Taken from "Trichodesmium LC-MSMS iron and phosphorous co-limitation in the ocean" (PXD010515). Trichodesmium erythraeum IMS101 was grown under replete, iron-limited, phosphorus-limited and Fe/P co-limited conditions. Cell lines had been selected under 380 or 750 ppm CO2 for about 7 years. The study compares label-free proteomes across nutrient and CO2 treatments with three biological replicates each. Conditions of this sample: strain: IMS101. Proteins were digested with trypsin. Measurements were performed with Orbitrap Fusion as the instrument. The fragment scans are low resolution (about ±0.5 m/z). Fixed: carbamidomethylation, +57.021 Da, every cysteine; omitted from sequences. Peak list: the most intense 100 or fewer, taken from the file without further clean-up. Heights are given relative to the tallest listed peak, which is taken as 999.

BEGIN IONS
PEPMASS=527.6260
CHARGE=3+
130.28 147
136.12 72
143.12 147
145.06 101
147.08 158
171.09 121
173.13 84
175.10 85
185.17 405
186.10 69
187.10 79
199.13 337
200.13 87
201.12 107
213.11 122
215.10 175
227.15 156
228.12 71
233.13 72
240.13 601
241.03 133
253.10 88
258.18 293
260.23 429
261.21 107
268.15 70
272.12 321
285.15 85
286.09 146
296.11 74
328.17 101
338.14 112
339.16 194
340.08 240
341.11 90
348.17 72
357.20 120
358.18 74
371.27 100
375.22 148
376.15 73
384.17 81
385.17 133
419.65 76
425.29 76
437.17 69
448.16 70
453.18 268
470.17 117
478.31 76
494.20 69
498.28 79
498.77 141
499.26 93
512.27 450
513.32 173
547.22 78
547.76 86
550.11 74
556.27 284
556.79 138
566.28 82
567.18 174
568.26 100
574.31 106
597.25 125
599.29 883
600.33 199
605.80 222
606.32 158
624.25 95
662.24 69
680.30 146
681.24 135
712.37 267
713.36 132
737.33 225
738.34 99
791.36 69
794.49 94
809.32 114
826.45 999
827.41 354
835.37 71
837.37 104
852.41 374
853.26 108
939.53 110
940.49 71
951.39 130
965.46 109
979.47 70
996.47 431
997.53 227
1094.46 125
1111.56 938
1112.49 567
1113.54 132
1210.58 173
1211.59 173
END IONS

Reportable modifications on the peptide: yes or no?
Nope.

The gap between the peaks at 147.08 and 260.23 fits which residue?
Taking the difference yields 113.15, in agreement with leucine or isoleucine (L/I), residue mass 113.08.

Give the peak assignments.
b2	145.06
y1	147.08
b3-H2O	240.13
b3	258.18
y2	260.23
b4 or y10^3	371.27
y3	375.22
y8^2 or b5	470.17
y4-H2O	494.20
y9^2	498.77
y4	512.27
y4 isotope	513.32
y10^2	556.27
y5	599.29
y5 isotope	600.33
y11^2	605.80
y12^2	662.24
y6	712.37
y6 isotope	713.36
y7	826.45
y7 isotope	827.41
y8	939.53
y8 isotope	940.49
y9-NH3	979.47
y9	996.47
y9 isotope	997.53
y10	1111.56
y10 isotope	1112.49
y11	1210.58

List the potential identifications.
GSIIVDGINLSHDLK
Conf.: confident
Could also be: none in contention

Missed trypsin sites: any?
Zero.

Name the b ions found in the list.
b2 and b3.